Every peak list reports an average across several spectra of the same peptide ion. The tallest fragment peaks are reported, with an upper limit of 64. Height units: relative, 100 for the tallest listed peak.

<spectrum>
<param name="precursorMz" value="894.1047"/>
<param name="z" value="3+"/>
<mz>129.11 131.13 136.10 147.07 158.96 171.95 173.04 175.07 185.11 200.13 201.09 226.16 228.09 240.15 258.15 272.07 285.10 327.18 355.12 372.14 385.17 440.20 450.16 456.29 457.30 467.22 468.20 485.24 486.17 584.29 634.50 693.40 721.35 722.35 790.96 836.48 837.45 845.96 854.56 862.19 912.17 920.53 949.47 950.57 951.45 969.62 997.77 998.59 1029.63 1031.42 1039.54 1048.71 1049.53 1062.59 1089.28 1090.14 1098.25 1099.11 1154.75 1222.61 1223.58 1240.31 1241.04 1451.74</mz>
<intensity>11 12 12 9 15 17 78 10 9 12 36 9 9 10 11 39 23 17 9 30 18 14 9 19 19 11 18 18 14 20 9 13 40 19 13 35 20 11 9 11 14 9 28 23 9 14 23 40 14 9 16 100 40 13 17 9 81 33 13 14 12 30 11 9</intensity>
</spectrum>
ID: TVGNIVTGDDQQ[Deamidated]TQC[Carbamidomethyl]IIDHQALPR
Confidence in the match: 0.70
Other possibilities: TVGNIVTGDDQ[Deamidated]QTQC[Carbamidomethyl]IIDHQALPR (0.20); TVGNIVTGDDQQTQ[Deamidated]C[Carbamidomethyl]IIDHQALPR (0.10)
Peak identities for the first candidate: y1 = 175.07 | y2 = 272.07 | y3 = 385.17 | y4 = 456.29 | y6 = 721.35 | y7 = 836.48 | y8 = 949.47 | y9 = 1062.59 | y10 = 1222.61 | y12 = 1451.74 | y13(2+) = 790.96 | y17(2+) = 998.59 | y19(2+) = 1098.25 | y22(2+) = 1240.31 | b2 = 201.09 | b3 = 258.15 | b4 = 372.14 | b5 = 485.24 | y14-H2O(2+) = 845.96 | b3-H2O = 240.15 | b4-NH3 = 355.12 | b5-H2O = 467.22 | b5-NH3 = 468.20 | a2 = 173.04 | y5 or b6 = 584.29 | y18(2+) or b19(2+) = 1048.71 | y6 M+1 = 722.35 | y7 M+1 = 837.45 | y10 M+1 = 1223.58

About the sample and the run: The origin of the sample is Zea mays. Note that fragmentation was by HCD. Fragment tolerance: 0.5 m/z.